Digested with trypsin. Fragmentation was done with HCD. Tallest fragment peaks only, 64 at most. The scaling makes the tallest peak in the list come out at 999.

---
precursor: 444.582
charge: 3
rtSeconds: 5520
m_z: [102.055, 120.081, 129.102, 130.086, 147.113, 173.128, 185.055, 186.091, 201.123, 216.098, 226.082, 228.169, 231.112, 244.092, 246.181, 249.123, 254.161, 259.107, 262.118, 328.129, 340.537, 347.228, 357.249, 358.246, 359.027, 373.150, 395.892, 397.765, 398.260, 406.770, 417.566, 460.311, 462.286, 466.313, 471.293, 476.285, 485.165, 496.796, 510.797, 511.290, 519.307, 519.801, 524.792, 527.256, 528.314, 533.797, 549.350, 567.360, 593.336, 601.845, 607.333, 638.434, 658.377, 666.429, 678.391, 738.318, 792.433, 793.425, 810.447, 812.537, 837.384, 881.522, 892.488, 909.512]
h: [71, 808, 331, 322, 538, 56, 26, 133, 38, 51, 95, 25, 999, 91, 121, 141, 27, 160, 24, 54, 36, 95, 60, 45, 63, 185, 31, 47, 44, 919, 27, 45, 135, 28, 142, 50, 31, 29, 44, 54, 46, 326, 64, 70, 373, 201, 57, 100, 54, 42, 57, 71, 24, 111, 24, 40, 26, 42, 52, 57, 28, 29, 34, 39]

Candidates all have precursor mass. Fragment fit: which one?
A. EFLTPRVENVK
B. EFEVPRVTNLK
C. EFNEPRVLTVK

(C)

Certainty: high
Explained peaks: a1 (102.055); immonium F (120.081); y1-H2O (129.102); y1-NH3 (130.086); y1 (147.113); internal TV-CO (173.128); internal TV (201.123); internal NE-CO (216.098); internal NE-H2O (226.082); y2-H2O (228.169); internal NE (244.092); y2 (246.181); a2 (249.123); internal PR (254.161); b2-H2O (259.107); internal FN (262.118); y3 (347.228); y6²⁺ (358.246); b3-H2O (373.150); y7-H2O²⁺ (397.765); y7-NH3²⁺ (398.260); y7²⁺ (406.770); y4 (460.311); y8-H2O²⁺ (462.286); internal PRVL (466.313); y8²⁺ (471.293); y9-H2O²⁺ (519.307); y9-NH3²⁺ (519.801); y9²⁺ (528.314); internal PRVLT (567.360); y10-NH3²⁺ (593.336); y10²⁺ (601.845); internal PRVLTV (666.429); y7 (812.537)